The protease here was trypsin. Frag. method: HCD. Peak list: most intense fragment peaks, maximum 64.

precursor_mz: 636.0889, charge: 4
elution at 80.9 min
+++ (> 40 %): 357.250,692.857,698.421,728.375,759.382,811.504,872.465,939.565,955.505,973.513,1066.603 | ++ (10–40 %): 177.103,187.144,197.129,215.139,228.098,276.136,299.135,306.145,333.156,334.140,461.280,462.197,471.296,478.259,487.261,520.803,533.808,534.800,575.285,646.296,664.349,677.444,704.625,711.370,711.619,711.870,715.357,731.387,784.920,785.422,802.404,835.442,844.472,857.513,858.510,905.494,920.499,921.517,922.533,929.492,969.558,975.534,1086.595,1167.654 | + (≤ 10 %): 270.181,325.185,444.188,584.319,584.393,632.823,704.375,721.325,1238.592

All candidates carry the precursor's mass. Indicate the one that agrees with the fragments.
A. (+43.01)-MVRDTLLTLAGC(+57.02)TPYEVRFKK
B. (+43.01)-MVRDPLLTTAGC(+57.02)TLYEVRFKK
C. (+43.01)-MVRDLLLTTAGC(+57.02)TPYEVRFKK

(A)

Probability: 99%
Ions assigned: 187.144: internal TL-CO, 197.129: internal TL-H2O, 215.139: internal TL, 478.259: b8-H2O²⁺, 487.261: b8²⁺, 533.808: y8²⁺, 534.800: b9-H2O²⁺, 646.296: b5, 664.349: y10²⁺, 677.444: y5, 692.857: y11²⁺, 728.375: y12²⁺, 731.387: a6, 759.382: b6, 784.920: y13²⁺, 785.422: y13²⁺ 13C, 835.442: y14²⁺, 844.472: a7, 872.465: b7, 955.505: b8-H2O, 969.558: y7, 973.513: b8, 1066.603: y8, 1086.595: b9, 1167.654: y9